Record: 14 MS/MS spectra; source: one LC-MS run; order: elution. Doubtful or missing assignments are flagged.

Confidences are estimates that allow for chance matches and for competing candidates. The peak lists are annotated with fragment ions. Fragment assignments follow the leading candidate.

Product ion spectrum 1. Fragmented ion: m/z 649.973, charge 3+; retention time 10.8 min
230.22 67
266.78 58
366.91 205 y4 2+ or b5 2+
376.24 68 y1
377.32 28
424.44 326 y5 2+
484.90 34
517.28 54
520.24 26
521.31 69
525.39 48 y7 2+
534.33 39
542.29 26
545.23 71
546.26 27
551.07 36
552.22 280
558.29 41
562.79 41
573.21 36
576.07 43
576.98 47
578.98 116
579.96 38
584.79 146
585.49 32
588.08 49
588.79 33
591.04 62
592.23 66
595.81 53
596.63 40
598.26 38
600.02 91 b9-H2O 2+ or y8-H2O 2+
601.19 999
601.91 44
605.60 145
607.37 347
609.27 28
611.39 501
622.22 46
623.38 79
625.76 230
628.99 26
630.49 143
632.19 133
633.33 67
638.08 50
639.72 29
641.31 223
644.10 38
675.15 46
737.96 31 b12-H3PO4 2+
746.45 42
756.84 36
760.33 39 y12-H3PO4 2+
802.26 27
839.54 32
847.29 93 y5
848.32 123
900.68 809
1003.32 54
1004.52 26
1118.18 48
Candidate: [TMT6plex]-TSQEGS[Phospho]SDDAERK[TMT6plex] (moderate, 75%); [TMT6plex]-TSQEGSS[Phospho]DDAERK[TMT6plex] (very low, 10%)
From protein: Transcriptional regulator ATRX (ATRX, P46100) | Species: Homo sapiens

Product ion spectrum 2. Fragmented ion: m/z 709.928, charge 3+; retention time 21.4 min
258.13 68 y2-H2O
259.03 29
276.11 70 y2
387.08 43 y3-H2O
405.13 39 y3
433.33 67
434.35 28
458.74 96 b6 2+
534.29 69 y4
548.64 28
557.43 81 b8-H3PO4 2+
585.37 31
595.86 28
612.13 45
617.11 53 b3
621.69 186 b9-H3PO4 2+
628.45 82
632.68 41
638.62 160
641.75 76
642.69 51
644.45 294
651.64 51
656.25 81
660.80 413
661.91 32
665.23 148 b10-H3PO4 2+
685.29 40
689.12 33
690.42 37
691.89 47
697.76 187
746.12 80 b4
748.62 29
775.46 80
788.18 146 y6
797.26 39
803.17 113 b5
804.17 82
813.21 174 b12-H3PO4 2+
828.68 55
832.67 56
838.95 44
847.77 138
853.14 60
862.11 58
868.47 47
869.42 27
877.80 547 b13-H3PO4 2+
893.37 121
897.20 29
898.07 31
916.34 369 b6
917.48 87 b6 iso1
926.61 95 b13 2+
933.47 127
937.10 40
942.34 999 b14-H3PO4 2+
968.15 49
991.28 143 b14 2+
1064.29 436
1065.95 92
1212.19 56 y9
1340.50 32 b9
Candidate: [TMT6plex]-EEEEGIS[Phospho]QESS[Phospho]EEEQ (moderate, 80%); [TMT6plex]-EEEEGISQES[Phospho]S[Phospho]EEEQ (very low, 5%)
From protein: High mobility group protein HMG-I/HMG-Y (HMGA1, P17096) | Species: Homo sapiens

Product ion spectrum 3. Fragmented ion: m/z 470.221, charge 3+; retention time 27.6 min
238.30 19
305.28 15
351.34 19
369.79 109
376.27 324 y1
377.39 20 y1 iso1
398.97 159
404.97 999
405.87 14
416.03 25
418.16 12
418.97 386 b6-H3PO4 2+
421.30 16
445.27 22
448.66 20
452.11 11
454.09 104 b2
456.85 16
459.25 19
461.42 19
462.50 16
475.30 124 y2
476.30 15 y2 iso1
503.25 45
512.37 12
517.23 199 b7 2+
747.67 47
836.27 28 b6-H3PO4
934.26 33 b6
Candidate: [TMT6plex]-S[Phospho]GSS[Phospho]PEVK[TMT6plex] (moderate, 65%); [TMT6plex]-SGS[Phospho]S[Phospho]PEVK[TMT6plex] (very low, 20%); [TMT6plex]-S[Phospho]GS[Phospho]SPEVK[TMT6plex] (very low, 15%)
From protein: Serine/arginine repetitive matrix protein 2 (SRRM2, Q9UQ35) | Species: Homo sapiens

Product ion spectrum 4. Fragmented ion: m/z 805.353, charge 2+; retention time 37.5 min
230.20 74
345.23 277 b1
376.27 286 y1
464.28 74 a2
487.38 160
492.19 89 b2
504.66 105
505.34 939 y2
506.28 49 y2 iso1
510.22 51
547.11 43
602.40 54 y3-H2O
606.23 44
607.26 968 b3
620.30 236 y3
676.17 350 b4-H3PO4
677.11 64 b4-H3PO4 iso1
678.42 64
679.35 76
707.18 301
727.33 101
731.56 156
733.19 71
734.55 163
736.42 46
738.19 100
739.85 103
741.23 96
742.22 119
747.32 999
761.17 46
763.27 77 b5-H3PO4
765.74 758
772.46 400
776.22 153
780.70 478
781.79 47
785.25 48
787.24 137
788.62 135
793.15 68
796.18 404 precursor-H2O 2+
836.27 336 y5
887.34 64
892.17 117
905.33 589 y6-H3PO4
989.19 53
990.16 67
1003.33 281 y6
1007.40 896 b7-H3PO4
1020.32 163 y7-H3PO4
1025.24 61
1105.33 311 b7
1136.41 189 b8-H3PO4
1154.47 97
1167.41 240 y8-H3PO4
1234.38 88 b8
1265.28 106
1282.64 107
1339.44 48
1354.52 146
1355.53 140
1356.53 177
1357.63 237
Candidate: [TMT6plex]-DFDS[Phospho]SEDEK[TMT6plex] (moderate, 70%); [TMT6plex]-DFDSS[Phospho]EDEK[TMT6plex] (very low, 30%)
From protein: Transcriptional regulator ATRX (ATRX, P46100) | Species: Homo sapiens

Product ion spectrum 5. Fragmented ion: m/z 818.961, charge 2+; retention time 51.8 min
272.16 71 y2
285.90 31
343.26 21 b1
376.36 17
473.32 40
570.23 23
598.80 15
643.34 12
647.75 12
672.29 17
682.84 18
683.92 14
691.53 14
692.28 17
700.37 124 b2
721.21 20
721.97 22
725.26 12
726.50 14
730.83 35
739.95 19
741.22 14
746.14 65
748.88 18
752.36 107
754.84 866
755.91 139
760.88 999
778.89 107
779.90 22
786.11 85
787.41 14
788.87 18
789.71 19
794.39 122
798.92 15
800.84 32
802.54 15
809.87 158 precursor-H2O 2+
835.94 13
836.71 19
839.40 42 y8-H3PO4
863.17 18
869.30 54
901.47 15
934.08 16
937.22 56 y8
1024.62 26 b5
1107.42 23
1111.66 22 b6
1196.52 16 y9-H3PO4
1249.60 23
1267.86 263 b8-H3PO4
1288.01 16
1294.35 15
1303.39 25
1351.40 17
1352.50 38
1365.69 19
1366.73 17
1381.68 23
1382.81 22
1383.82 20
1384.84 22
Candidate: [TMT6plex]-IK[TMT6plex]PNLSSS[Phospho]PR (high, 85%); [TMT6plex]-IK[TMT6plex]PNLSS[Phospho]SPR (very low, 10%)
Chemical formula: C63[13C]8H124N17[15N]2O22P | Theoretical neutral mass: 1635.9115 Da | Matched intensity: 19% | From protein: Isoform 3 of Ligand-dependent corepressor (LCOR, Q96JN0-3) | Species: Homo sapiens

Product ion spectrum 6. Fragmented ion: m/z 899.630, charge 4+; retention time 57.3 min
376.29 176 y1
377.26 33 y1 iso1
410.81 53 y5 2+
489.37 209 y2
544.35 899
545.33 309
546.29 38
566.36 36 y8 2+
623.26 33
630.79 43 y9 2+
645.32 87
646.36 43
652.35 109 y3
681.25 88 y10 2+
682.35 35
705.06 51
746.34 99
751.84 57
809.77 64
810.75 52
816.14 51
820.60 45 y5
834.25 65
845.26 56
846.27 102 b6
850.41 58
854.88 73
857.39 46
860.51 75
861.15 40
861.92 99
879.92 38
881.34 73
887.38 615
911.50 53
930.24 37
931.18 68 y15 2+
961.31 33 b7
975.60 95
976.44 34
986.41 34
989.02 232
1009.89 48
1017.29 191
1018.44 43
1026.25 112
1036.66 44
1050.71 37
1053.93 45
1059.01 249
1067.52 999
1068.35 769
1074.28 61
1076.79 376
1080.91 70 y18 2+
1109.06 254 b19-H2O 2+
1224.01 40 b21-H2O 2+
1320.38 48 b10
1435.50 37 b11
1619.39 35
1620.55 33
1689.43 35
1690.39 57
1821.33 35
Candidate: [TMT6plex]-GEADDEDDDEDGQDNQGTVTEGSS[Phospho]PAYLK[TMT6plex] (moderate, 80%); [TMT6plex]-GEADDEDDDEDGQDNQGTVTEGS[Phospho]SPAYLK[TMT6plex] (very low, 15%)
From protein: Protein polybromo-1 (PBRM1, Q86U86) | Species: Homo sapiens

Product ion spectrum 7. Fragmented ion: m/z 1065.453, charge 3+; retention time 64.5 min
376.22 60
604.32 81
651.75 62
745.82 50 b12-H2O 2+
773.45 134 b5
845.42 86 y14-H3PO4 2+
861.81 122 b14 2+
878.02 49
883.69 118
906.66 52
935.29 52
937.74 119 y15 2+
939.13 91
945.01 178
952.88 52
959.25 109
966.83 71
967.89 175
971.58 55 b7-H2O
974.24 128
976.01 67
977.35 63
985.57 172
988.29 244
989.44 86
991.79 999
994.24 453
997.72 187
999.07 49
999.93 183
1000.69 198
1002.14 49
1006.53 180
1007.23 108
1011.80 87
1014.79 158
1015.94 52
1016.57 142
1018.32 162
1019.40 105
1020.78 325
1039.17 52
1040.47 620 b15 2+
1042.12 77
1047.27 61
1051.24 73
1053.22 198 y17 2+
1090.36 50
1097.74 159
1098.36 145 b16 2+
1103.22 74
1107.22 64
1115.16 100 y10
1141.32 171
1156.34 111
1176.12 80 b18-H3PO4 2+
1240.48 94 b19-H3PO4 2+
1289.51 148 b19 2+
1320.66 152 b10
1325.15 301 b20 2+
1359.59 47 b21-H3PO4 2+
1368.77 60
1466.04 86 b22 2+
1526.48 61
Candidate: [TMT6plex]-DLSEVSETTESTDVK[TMT6plex]DSS[Phospho]EAS[Phospho]DSAS (low, 40%); [TMT6plex]-DLSEVSETTESTDVK[TMT6plex]DS[Phospho]SEAS[Phospho]DSAS (very low, 20%); [TMT6plex]-DLSEVSETTESTDVK[TMT6plex]DSS[Phospho]EASDSAS[Phospho] (very low, 10%); [TMT6plex]-DLSEVSETTESTDVK[TMT6plex]DSS[Phospho]EASDS[Phospho]AS (very low, 10%)
From protein: N-alpha-acetyltransferase 10 (NAA10, P41227) | Species: Homo sapiens

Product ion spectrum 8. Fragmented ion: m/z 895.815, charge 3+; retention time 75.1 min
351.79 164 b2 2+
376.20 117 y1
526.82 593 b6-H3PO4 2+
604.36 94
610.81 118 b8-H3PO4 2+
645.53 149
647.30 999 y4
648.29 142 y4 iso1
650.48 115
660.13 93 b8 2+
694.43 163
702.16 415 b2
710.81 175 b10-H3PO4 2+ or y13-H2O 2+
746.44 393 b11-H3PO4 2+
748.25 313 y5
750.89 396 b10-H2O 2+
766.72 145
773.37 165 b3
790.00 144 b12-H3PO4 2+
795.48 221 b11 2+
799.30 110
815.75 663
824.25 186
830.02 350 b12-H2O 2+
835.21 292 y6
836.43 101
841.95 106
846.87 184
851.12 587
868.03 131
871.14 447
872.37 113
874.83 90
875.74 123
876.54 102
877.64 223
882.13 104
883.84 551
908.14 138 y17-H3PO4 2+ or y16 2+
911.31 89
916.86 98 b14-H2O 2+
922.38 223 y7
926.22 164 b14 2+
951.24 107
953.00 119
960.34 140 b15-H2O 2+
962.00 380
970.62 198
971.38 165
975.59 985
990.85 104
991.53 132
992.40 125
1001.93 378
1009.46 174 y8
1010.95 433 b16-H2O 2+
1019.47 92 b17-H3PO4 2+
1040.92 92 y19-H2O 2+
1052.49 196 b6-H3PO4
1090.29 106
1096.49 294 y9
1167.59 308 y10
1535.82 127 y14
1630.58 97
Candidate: [TMT6plex]-K[TMT6plex]DAPIS[Phospho]PASIASSSSTPSSK[TMT6plex] (very high, 99%)
Chemical formula: C104[13C]12H197N25[15N]3O41P | Theoretical neutral mass: 2684.4242 Da | Matched intensity: 50% | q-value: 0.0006 | From protein: Transducin-like enhancer protein 4 (TLE4, Q04727) | Species: Homo sapiens

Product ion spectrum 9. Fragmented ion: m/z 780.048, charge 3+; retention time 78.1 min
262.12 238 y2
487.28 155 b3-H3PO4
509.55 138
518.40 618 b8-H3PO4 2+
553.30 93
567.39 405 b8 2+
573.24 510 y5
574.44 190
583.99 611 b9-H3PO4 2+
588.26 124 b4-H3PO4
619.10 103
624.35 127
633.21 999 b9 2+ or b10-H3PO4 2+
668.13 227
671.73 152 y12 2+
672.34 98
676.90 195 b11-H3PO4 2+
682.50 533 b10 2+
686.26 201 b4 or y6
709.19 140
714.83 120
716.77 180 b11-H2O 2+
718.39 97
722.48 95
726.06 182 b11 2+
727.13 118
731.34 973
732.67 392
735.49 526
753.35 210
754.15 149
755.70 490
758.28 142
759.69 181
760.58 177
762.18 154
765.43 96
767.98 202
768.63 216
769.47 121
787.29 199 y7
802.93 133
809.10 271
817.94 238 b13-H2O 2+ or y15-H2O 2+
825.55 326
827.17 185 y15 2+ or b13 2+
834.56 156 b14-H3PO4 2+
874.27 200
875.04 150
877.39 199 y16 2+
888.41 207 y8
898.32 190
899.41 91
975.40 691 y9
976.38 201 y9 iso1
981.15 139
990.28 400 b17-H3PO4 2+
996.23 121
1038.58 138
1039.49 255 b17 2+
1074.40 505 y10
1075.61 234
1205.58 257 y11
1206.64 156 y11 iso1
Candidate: [TMT6plex]-STS[Phospho]TPNVHMVSTTLPVDSR (very low, 30%); [TMT6plex]-S[Phospho]TSTPNVHMVSTTLPVDSR (very low, 30%); [TMT6plex]-STST[Phospho]PNVHMVSTTLPVDSR (very low, 20%); [TMT6plex]-ST[Phospho]STPNVHMVSTTLPVDSR (very low, 15%)
From protein: RAF proto-oncogene serine/threonine-protein kinase (RAF1, P04049) | Species: Homo sapiens

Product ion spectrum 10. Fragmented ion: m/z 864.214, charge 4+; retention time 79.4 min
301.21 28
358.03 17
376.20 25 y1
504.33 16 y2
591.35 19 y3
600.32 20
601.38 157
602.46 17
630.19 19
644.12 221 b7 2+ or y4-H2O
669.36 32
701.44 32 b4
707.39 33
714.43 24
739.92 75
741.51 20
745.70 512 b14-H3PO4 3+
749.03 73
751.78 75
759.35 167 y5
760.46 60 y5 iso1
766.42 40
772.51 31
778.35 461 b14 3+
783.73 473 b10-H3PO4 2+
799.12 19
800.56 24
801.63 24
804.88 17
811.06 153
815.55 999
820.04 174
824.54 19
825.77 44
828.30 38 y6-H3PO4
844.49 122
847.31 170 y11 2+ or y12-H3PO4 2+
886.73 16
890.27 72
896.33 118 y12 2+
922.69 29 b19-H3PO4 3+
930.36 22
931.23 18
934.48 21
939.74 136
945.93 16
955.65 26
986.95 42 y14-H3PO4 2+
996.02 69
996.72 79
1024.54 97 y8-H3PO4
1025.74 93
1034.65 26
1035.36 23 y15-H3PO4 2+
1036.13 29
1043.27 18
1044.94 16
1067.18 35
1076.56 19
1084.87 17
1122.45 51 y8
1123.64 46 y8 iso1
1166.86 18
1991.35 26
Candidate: [TMT6plex]-QSQQPMK[TMT6plex]PIS[Phospho]PVK[TMT6plex]DPVS[Phospho]PASQK[TMT6plex] (high, 95%)
Chemical formula: C135[13C]16H255N33[15N]4O47P2S | Theoretical neutral mass: 3452.8315 Da | Matched intensity: 46% | From protein: TP53-binding protein 1 (TP53BP1, Q12888) | Species: Homo sapiens

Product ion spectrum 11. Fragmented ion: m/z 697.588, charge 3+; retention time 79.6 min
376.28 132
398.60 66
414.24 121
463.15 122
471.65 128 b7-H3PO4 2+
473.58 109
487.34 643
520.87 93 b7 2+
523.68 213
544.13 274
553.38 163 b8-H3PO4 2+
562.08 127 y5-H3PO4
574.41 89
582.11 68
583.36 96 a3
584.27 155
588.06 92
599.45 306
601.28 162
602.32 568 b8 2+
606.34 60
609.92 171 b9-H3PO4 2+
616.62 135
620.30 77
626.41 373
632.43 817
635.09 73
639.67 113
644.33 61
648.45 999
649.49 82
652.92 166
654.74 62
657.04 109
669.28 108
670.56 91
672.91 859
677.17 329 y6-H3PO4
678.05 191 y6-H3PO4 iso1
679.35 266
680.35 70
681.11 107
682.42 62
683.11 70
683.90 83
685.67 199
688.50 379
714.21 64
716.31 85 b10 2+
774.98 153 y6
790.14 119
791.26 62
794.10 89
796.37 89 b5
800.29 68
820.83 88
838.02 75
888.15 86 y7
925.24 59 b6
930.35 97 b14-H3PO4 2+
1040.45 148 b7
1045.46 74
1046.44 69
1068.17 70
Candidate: [TMT6plex]-TLS[Phospho]NAEDYLDDEDS[Phospho]D (moderate, 65%); [TMT6plex]-T[Phospho]LSNAEDYLDDEDS[Phospho]D (very low, 25%)
From protein: Osteoclast-stimulating factor 1 (OSTF1, Q92882) | Species: Homo sapiens

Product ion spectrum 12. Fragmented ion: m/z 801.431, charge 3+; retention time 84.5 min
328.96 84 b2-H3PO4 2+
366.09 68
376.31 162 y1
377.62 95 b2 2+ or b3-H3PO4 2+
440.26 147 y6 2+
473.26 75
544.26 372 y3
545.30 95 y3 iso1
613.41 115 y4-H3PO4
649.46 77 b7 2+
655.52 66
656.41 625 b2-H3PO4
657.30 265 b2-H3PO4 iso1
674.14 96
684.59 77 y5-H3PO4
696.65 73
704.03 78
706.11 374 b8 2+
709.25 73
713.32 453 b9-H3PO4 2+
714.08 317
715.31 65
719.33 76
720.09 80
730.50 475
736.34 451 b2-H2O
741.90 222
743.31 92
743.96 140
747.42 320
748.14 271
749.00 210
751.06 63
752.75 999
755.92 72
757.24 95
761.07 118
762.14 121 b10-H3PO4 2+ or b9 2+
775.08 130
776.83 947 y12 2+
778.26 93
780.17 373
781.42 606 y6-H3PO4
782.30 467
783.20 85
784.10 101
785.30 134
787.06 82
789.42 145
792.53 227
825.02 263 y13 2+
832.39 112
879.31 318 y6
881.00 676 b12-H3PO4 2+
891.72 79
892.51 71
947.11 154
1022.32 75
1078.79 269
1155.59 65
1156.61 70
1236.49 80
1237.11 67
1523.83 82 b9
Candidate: [TMT6plex]-K[TMT6plex]S[Phospho]PPTTM[Oxidation]LLPAS[Phospho]PAK[TMT6plex] (high, 95%)
Chemical formula: C93[13C]12H181N20[15N]3O33P2S | Theoretical neutral mass: 2401.2702 Da | Matched intensity: 48% | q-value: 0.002 | From protein: HMG domain-containing protein 4 (HMGXB4, Q9UGU5) | Species: Homo sapiens

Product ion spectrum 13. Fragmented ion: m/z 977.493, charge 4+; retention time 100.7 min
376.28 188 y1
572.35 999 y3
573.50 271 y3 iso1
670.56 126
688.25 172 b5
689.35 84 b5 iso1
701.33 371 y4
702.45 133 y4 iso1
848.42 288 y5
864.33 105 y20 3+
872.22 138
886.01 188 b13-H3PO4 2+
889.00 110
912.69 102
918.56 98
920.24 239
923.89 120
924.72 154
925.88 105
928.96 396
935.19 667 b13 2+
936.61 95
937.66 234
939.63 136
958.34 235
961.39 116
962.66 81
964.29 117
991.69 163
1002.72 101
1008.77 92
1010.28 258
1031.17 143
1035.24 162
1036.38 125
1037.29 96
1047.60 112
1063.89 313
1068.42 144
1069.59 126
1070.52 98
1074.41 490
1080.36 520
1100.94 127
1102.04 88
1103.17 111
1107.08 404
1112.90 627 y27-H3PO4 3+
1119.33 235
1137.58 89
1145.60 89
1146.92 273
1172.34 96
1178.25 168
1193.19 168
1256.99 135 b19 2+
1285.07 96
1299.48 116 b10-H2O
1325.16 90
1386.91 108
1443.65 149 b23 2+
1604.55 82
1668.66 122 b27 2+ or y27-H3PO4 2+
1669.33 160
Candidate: [TMT6plex]-GSVSQPST[Phospho]PS[Phospho]PPK[TMT6plex]PTGIFQTSANSSFEPVK[TMT6plex] (very low, 30%); [TMT6plex]-GSVSQPS[Phospho]TPS[Phospho]PPK[TMT6plex]PTGIFQTSANSSFEPVK[TMT6plex] (very low, 10%); [TMT6plex]-GSVSQPSTPS[Phospho]PPK[TMT6plex]PTGIFQTS[Phospho]ANSSFEPVK[TMT6plex] (very low, 5%); [TMT6plex]-GSVSQPS[Phospho]T[Phospho]PSPPK[TMT6plex]PTGIFQTSANSSFEPVK[TMT6plex] (very low, 5%)

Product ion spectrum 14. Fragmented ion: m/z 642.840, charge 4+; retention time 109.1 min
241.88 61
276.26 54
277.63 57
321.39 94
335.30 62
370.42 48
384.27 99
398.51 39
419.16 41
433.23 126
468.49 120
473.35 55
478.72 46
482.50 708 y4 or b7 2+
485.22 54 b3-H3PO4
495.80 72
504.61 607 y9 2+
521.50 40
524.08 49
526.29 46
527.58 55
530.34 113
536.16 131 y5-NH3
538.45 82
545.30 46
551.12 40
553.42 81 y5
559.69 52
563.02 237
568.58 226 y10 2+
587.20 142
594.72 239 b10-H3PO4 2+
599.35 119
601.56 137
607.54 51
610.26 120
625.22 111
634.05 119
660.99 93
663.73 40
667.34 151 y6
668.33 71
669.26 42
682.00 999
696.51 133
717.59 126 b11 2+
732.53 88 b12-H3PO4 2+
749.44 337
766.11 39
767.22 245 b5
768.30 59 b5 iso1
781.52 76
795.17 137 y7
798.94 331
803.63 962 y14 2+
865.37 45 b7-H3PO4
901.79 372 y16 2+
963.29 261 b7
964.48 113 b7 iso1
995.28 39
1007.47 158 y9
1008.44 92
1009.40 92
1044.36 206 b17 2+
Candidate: [TMT6plex]-SVS[Phospho]PSPVPLLFQPDQNAPPIR (moderate, 80%); [TMT6plex]-S[Phospho]VSPSPVPLLFQPDQNAPPIR (very low, 15%); [TMT6plex]-SVSPS[Phospho]PVPLLFQPDQNAPPIR (very low, 5%)

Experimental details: Material from Homo sapiens was analysed. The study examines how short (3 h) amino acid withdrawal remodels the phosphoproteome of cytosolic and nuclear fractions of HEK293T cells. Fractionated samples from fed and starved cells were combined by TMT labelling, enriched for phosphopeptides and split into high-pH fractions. Nuclear/cytosolic fractionation; LysC/trypsin digestion, TMT labelling and pooling, Fe-NTA phosphopeptide enrichment, high-pH reversed-phase fractionation (6 fractions); nanoLC on Accucore150 C18, Orbitrap Fusion Lumos, SPS-MS3 TMT. Experimental condition: strain: HEK293T; material: cells; extract: phosphopeptide enrichment (Fe-NTA); fraction: 1. Digestion enzyme: trypsin. Tandem mass spectra were obtained on Orbitrap Fusion Lumos by means of CID fragmentation. Low-resolution MS/MS; allow 0.5 m/z on fragment masses.